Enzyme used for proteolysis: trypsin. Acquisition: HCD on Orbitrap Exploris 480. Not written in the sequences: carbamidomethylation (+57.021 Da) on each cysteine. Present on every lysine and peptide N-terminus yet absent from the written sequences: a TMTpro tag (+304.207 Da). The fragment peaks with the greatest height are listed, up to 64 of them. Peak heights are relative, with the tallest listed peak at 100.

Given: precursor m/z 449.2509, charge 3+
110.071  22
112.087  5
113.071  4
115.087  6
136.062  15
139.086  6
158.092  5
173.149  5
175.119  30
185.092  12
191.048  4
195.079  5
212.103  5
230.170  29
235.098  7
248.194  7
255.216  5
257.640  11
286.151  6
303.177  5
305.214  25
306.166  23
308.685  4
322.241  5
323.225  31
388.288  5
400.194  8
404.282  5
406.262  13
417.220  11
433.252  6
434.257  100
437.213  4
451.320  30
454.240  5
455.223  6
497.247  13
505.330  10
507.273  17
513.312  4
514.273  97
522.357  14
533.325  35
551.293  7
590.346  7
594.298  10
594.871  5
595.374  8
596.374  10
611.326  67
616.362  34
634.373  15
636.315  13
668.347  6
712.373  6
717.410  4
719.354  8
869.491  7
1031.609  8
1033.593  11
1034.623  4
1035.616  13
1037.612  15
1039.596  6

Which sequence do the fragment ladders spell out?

Since the precursor at m/z 449.2509 has charge 3+, its neutral mass is 1344.731 Da.

With water plus a proton (19.018) as the starting point, the y ladder from the C-terminus reads:
y1 175.119: +156.101 = R
y2 303.177: +128.058 = Q
y3 417.220: +114.043 = N
y4 514.273: +97.053 = P
y5 611.326: +97.053 = P
y6 712.373: +101.047 = T
What remains between the final y ion and the whole peptide (MH+)? 633.37 = a stretch of undetermined residues

b series read N-terminus first; origin at a proton (1.007):
b1 434.257: +433.250 = E with the terminal +304.21
b2 533.325: +99.068 = V
b3 634.373: +101.048 = T

So the match is EVTTPPNQR, and its mass works out to 1344.732 Da.

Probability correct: 0.99
What each peak is: 434.257: b1; 514.273: y4; 611.326: y5; 533.325: b2; 616.362: b3-H2O; 175.119: y1; 305.214: intact tag; 306.166: y5++; 634.373: b3; 406.262: a1; 497.247: y4-NH3; 417.220: y3; 257.640: y4++; 594.298: y5-NH3; 505.330: a2; 400.194: y3-NH3; 712.373: y6; 286.151: y2-NH3; 158.092: y1-NH3; 303.177: y2; 212.103: internal PN; 112.087: immonium R-NH3; 437.213: internal PPNQ; 717.410: b4-H2O